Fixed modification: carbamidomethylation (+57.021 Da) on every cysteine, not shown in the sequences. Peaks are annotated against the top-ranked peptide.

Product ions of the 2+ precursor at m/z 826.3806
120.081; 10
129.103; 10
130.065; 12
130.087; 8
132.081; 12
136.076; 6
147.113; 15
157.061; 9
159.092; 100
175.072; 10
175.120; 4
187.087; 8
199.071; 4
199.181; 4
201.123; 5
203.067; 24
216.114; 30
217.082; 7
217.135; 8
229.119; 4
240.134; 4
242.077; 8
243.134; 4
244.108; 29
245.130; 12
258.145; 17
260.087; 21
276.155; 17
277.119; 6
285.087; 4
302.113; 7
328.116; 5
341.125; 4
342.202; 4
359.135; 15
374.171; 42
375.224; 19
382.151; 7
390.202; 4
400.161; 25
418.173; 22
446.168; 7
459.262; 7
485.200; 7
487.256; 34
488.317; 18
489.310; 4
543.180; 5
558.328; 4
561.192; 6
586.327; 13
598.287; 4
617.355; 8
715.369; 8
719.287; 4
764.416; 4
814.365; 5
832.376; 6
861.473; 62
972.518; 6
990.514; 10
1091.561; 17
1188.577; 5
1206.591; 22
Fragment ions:
147.11 y1 +K
276.16 y2 +E
375.22 y3 +V
617.36 y5 +EL
764.42 y6 +F
861.47 y7 +P
990.51 y8 +E
1091.56 y9 +T
1206.59 y10 +D
203.07 b2 +SD
260.09 b3 +G
446.17 b4 +W
561.19 b5 +D
129.10 y1-18
130.09 y1-17
258.15 y2-18
1188.58 y10-18
242.08 b3-18
543.18 b5-18
175.07 a2
418.17 a4
199.07 int(DT-18)
201.12 int(VE-28)
216.11 int(GW-28)
217.08 int(DT)
217.14 int(PF-28)
229.12 int(VE)
243.13 int(EL)
244.11 int(GW)
245.13 int(PF)
277.12 int(FE)
302.11 int(WD)
342.20 int(ELV)
359.14 int(DGW)
374.17 int(EPF)
390.20 int(FEL)
487.26 int(PFEL)
586.33 int(PFELV)
715.37 int(PFELVE)
120.08 imm F
159.09 imm W
Top hit: SDGWDTEPFELVEK (0.99)
PTMs: none; Molecular formula: C74H106N16O27; Mass error: +3.2 ppm; Share of listed intensity explained: 80%; Bond coverage: 11 of 13; Taxon: Caenorhabditis elegans; Measured neutral mass: 1650.747 Da; Order not fixed by the main ion series: S1-D2, E10-L11

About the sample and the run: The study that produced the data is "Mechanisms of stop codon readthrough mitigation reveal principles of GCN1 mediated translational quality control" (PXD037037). Organisms in this study: Caenorhabditis elegans and Homo sapiens. The proteins had been digested by trypsin. How were the spectra acquired? On Q Exactive HF, using HCD.